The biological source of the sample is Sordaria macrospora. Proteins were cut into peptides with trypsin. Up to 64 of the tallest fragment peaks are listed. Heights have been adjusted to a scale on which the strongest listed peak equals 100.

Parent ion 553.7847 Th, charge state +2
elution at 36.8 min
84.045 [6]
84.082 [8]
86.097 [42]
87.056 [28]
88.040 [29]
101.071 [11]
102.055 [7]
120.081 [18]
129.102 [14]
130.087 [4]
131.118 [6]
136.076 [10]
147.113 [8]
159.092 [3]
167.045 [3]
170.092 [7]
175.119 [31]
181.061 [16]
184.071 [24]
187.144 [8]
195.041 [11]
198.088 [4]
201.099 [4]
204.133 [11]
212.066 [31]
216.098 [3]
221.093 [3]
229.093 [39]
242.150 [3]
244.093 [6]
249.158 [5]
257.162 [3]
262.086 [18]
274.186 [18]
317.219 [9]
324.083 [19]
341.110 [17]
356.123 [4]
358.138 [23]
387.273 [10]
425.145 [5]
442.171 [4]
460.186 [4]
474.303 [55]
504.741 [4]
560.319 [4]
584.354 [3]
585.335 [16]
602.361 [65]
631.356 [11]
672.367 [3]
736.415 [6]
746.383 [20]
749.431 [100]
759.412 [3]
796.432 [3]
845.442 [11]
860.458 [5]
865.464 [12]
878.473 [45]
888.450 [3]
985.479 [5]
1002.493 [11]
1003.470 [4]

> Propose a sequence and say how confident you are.
NNEFQSLVR (confidence 99%)

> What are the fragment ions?
y6 749.431, y5 602.361, y4 474.303, y7 878.473, Imm-L/I 86.097, b2 229.093, b2-NH3 212.066, y1 175.119, a1 87.056, b3 358.138, Imm-F 120.081, y2 274.186, b3-NH3 341.110, y5-NH3 585.335, Imm-Q 101.071, y3 387.273, Imm-E 102.055, Imm-E-H2O 84.045, int(NE) 244.093, y7-H2O 860.458, a2 201.099, int(QS-H2O) 198.088, y5-H2O 584.354, int(QS) 216.098, y2-NH3 257.162

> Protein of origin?
Polyketide synthase (SMACR_03130, A0A8S9A1B2), residues 1809 to 1817; number of other genes with the same peptide: 1.

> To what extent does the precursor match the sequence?
Error in ppm: +2.9 (calculated m/z 553.7831).

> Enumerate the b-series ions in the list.
b2 and b3.